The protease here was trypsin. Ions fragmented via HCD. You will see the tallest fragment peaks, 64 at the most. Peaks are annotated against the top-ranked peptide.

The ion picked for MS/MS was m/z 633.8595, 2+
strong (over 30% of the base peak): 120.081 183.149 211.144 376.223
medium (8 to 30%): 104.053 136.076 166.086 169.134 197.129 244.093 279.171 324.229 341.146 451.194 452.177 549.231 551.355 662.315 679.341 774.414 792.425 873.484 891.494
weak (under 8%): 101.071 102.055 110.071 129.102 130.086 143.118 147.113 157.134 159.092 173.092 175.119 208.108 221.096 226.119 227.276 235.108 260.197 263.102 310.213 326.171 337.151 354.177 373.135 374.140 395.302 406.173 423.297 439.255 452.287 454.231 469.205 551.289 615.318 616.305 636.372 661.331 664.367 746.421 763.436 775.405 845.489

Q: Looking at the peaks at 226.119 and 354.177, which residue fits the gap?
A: A residue mass of 128.059, that of glutamine (Q), matches the observed gap of 128.058.

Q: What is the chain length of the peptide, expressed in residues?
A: Peptide length = 11 residues.

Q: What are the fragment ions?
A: 166.086 y_1 | 279.171 y_2 | 376.223 y_3 | 226.119 b_2 | 354.177 b_3 | 469.205 b_4 | 679.341 b_6 | 792.425 b_7 | 891.494 b_8 | 208.108 b_2-H2O | 337.151 b_3-NH3 | 451.194 b_4-H2O | 452.177 b_4-NH3 | 549.231 b_5-NH3 | 661.331 b_6-H2O | 662.315 b_6-NH3 | 774.414 b_7-H2O | 775.405 b_7-NH3 | 873.484 b_8-H2O | 101.071 a_1 | 169.134 internal VP-CO | 183.149 internal PL-CO | 197.129 internal VP | 211.144 internal PL | 244.093 internal QD | 310.213 internal LVP | 324.229 internal PLL | 326.171 internal DPL | 341.146 internal PQD | 423.297 internal PLLV | 439.255 internal DPLL | 454.231 internal QDPL | 664.367 internal PQDPLL | 120.081 immonium F

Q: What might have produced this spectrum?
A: QPQDPLLVPLF
Conf.: 0.99

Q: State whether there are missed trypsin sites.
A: Count: 0.